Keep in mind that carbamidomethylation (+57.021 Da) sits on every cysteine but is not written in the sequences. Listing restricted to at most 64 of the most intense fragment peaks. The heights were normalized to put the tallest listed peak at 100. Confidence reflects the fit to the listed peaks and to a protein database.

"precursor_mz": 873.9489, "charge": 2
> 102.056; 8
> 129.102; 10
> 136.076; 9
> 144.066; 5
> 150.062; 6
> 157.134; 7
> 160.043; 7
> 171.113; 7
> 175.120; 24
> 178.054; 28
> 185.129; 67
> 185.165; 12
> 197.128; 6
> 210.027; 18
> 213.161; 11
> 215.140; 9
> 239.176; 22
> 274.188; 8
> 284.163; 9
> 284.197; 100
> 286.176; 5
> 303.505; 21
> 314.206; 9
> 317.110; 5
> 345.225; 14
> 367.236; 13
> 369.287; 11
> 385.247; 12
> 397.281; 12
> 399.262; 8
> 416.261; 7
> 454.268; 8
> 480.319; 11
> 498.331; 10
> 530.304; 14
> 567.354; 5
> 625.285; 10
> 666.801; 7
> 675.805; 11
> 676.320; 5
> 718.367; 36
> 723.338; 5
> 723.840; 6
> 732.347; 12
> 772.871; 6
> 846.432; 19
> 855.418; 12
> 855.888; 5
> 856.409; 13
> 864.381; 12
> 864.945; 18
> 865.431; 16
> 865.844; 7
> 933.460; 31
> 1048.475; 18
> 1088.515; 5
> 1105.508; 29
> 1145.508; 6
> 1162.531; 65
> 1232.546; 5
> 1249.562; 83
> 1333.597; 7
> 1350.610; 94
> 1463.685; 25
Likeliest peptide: IAVLTSGGDSQGMNAAVR
Conf.: confident
Chemical formula: C71H123N23O26S
Calculated mass: 1745.8730 Da
Matched intensity: 79%
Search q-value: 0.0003
Precursor neutral mass: 1745.883 Da
Marked peaks:
157.13 a2
171.11 int. AV
175.12 y1
185.13 b2
185.17 int. VL-CO
197.13 int. LT-H2O
213.16 int. VL
215.14 int. LT
274.19 y2
284.20 b3
314.21 int. VLT
317.11 int. SGGD
345.23 y3
369.29 a4
385.25 int. AVLT
397.28 b4
416.26 y4
480.32 b5-H2O
498.33 b5
530.30 y5
567.35 b6-H2O
625.29 y13++
666.80 y14-H2O++
675.81 y14++
718.37 y7
723.34 y15-H2O++
723.84 y15-NH3++
732.35 y15++
772.87 y16-H2O++
846.43 y8
864.95 p-H2O++
865.43 p-NH3++
933.46 y9
1048.48 y10
1105.51 y11
1145.51 y12-NH3
1162.53 y12
1232.55 y13-NH3
1249.56 y13
1333.60 y14-NH3
1350.61 y14
1463.69 y15

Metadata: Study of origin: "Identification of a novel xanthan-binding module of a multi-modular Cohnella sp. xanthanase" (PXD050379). The sample originates from Cohnella sp. Recorded for this sample: strain: 56 VKM B-36720; genome: JAZDQE000000000; material: culture supernatant (secretome); extract: in-gel tryptic digest. Digest: trypsin. Instrument: Q Exactive HF, HCD.